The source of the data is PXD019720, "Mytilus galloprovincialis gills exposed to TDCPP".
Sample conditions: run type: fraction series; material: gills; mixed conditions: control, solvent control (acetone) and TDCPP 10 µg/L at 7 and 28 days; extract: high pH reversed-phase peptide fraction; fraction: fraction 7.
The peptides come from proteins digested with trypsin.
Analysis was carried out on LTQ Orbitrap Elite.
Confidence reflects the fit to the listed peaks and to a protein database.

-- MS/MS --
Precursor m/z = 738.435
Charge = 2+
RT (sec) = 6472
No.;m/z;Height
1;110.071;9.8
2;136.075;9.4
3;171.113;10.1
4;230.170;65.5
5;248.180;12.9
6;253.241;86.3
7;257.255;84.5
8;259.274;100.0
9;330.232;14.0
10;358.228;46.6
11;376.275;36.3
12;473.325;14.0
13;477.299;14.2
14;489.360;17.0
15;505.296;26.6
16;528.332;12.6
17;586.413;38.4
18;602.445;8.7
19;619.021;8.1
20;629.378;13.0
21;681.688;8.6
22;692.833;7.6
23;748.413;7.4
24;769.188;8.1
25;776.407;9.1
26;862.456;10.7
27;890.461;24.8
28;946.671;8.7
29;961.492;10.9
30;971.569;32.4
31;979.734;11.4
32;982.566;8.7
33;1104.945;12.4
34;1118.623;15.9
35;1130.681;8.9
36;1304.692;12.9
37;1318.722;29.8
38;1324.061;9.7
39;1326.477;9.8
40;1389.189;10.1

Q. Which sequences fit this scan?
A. (+229.16)-QFPSSNPLK(+229.16) (99%)

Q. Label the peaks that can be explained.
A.
m/z 376.275: y1
m/z 489.360: y2
m/z 586.413: y3
m/z 971.569: y7
m/z 1118.623: y8
m/z 358.228: b1
m/z 505.296: b2
m/z 776.407: b5
m/z 890.461: b6
m/z 330.232: a1
m/z 477.299: a2
m/z 748.413: a5
m/z 862.456: a6
m/z 230.170: whole tag

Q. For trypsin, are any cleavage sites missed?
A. Missed cleavages: none.

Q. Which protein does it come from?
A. PDZ GRASP-type domain-containing protein (MGAL_10B008365, A0A8B6BRR1), residues 206 to 214.

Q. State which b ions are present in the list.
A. b1, b2, b5 and b6.